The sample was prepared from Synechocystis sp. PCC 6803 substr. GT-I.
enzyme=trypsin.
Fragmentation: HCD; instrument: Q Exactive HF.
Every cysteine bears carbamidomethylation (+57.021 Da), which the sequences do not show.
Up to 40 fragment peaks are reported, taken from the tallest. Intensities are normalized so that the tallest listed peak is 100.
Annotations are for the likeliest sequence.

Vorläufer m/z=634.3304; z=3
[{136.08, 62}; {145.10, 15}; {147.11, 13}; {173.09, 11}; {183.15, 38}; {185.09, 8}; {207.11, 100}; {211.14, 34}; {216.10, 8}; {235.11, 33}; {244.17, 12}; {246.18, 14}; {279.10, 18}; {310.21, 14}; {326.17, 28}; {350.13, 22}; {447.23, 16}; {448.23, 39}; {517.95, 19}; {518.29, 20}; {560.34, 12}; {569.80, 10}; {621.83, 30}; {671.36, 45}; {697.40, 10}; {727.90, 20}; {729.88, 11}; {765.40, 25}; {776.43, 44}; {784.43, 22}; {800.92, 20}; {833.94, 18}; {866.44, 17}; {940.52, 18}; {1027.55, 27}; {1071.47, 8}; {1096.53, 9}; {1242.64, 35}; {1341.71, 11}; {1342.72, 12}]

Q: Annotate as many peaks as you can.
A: Y immonium at 136.08 | y1 at 147.11 | int PI-CO at 183.15 | a2 at 207.11 | int PI at 211.14 | int SQ at 216.10 | b2 at 235.11 | y2 at 246.18 | int YD at 279.10 | int PIV at 310.21 | int DPI at 326.17 | b3 at 350.13 | y16³⁺ at 517.95 | y16³⁺+i at 518.29 | y6 at 560.34 | y12-NH3²⁺ at 569.80 | y13²⁺ at 621.83 | y14²⁺ at 671.36 | y7 at 697.40 | y15²⁺ at 727.90 | y16²⁺ at 776.43 | y8 at 784.43 | y17²⁺ at 833.94 | y10 at 940.52 | y11 at 1027.55 | y13 at 1242.64 | y14 at 1341.71 | y14+i at 1342.72

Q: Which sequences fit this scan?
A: AYDPIVSQSGVSHGLSGVK
Certainty: 99%